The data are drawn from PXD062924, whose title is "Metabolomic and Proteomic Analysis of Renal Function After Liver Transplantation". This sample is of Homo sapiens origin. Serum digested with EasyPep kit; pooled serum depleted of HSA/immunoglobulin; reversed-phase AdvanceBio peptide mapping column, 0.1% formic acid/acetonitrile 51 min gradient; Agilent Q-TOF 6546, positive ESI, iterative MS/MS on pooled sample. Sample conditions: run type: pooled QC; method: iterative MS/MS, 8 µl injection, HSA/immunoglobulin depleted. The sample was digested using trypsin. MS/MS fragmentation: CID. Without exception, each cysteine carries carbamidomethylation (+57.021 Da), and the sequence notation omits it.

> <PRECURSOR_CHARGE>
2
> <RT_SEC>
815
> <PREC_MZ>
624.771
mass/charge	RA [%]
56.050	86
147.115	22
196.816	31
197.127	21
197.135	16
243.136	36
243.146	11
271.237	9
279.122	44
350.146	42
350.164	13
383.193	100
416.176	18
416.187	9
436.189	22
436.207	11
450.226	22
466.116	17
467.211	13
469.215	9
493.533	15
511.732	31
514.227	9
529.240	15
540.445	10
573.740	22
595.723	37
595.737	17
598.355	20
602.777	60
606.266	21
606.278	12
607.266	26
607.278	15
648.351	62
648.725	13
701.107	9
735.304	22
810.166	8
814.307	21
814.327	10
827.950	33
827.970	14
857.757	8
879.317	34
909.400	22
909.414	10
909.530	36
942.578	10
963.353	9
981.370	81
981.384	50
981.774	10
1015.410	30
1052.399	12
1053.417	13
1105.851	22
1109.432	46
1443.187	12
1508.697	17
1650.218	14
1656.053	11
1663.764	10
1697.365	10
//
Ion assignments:
- b(4), 383.193
- y(8), 981.370
- y(10), 1109.432
- y(6), 735.304
- b(2), 197.127
- y(5), 606.266
- y(9), 1052.399
- b(5), 514.227
- y(8)-H2O, 963.353
Candidate: (+26.02)-LGADMEDVCGR
Confidence: fairly high
PTMs: an acetaldehyde adduct on the N-terminus | Calculated monoisotopic mass: 1247.5275 Da | Intensity explained: 21% | Bond coverage: 6 of 10 | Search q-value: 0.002 | From protein: Apolipoprotein E (APOE, P02649) | Location: 122-132 | Neutral mass: 1247.527 Da